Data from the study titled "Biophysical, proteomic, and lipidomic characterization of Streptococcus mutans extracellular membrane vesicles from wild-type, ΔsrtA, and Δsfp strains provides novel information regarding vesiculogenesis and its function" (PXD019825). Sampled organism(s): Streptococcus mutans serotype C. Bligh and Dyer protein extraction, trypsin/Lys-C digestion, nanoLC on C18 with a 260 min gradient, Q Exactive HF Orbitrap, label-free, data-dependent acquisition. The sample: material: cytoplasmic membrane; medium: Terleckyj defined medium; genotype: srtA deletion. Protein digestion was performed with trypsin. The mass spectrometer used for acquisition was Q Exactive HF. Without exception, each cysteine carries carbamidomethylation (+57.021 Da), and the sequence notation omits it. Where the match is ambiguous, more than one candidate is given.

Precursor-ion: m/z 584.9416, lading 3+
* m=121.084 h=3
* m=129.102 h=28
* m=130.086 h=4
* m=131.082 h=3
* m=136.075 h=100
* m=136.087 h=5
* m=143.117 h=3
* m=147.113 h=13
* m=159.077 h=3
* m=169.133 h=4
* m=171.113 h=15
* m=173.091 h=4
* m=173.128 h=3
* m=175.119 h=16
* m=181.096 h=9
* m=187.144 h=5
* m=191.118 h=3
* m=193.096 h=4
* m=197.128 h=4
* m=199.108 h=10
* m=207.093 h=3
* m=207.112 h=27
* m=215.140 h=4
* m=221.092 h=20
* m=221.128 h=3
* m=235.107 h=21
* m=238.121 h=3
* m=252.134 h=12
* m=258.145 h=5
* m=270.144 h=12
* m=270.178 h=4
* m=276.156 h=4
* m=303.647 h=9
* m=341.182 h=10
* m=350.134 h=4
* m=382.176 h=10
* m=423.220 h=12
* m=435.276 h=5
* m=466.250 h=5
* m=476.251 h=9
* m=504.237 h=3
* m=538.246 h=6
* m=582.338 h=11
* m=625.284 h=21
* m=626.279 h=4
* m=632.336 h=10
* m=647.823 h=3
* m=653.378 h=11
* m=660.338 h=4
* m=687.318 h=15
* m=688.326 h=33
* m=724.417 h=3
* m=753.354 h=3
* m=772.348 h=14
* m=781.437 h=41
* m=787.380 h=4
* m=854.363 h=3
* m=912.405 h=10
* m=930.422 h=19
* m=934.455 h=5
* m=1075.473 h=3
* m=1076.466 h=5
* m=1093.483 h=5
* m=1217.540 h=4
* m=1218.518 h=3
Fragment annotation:
147.113 → y1 +K
276.156 → y2 +E
423.220 → y3 +F
538.246 → y4 +D
625.284 → y5 +S
772.348 → y6 +F
930.422 → y8 +GT
1093.483 → y9 +Y
221.092 → b2 +YG
660.338 → b7
129.102 → y1-H2O
130.086 → y1-NH3
258.145 → y2-H2O
912.405 → y8-H2O
1075.473 → y9-H2O
1076.466 → y9-NH3
1217.540 → y11-H2O
1218.518 → y11-NH3
193.096 → a2
632.336 → a7
252.134 → int(PTA-H2O)
270.144 → int(PTA)
341.182 → int(PTAA)
350.134 → int(FSD)
136.075 → imm Y
Peptide: YGVPTAAYGTFSDFEK
Est. probability: 0.99
Precursor error: -0.7 ppm
Intensity explained: 50%
Bonds covered: 9 of 15
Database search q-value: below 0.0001
Protein: Phosphoribosylamine--glycine ligase (purD, A0AAX1K244)
Position in protein: 114-129
Precursor neutral mass: 1751.803 Da
Stretches of unproven order: Y1-G2, V3-A7, G9-T10